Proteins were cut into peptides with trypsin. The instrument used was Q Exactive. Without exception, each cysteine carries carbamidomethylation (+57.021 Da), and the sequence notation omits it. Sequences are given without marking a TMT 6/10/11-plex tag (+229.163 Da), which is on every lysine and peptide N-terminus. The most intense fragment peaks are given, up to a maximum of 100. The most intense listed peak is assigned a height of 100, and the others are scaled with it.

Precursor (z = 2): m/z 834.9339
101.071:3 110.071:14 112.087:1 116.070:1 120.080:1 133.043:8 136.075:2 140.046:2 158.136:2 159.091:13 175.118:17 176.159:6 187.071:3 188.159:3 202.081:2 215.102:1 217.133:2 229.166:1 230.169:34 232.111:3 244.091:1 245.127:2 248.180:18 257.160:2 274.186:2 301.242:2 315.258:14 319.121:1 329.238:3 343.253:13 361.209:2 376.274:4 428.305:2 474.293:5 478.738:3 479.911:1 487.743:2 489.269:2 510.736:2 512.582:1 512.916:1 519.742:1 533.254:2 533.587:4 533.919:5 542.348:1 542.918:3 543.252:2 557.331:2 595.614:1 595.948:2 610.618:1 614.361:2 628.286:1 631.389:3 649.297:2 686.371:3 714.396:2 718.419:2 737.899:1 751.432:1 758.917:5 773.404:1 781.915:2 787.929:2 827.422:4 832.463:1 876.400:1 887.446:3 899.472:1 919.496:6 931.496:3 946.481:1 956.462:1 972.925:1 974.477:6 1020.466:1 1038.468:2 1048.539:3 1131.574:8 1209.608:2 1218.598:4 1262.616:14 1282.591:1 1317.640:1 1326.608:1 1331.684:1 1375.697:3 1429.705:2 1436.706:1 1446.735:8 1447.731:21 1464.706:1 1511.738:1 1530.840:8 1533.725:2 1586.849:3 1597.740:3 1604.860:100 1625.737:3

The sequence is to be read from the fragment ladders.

For the precursor at m/z 834.9339 in charge state 2+, the neutral mass is 1667.853 Da.

y ions, from the C-terminus, starting at water plus a proton (19.018):
y1 175.118: +156.100 = R
y2 274.186: +99.068 = V
y? 631.389: +357.203 = a gap, left open
y? 718.419: +87.030 = S
y? 832.463: +114.044 = N
y? 919.496: +87.033 = S
y? 1048.539: +129.043 = E
y? 1326.608: +278.069 = possibly M + M(+15.99)
Last y ion to MH+: 342.25 = L/I with the terminal +229.16

Beginning at a proton (1.007), read the b ions from the N-terminus:
b1 343.253: +342.246 = L/I with the terminal +229.16
b2 474.293: +131.040 = M
b? 1038.468: +564.175 = a gap, left open
b? 1282.591: +244.123 = possibly F + P, or L/I + M
Gap between the last b ion and the whole peptide (MH+, less water): 368.26 = a gap, left open

The complement of y 1048.539 lies 147.04 from b 474.293: M(+15.99)
The complement of y 274.186 lies 113.09 from b 1282.591: L/I

That gives LMM[Oxidation]ESNS{244.123}LVR; these steps do not settle the rest. Read L as L or I.

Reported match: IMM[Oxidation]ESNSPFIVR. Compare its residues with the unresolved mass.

244.123: PF, 244.121 by calculation
Calculated mass 1667.858 Da; observed 1667.853 Da.

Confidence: confident, 98%
Peak annotations:
tag ion: 230.169
y1: 175.118
a1: 315.258
y11-CH4SO: 1262.616
b1: 343.253
y10-CH4SO: 1131.574
b7-CH4SO: 974.477
y8: 919.496
b2: 474.293
b9-CH4SO: 1218.598
y9: 1048.539
y5: 631.389
b6-CH4SO: 887.446
b4-CH4SO: 686.371
b3-CH4SO: 557.331
y2-NH3: 257.160
b7: 1038.468
y2: 274.186
y6: 718.419
y5-NH3: 614.361
imm F: 120.080
y7: 832.463
b10-CH4SO: 1331.684
b5-CH4SO: 773.404
b9: 1282.591
imm R-NH3: 112.087
b7-H2O: 1020.466
y11: 1326.608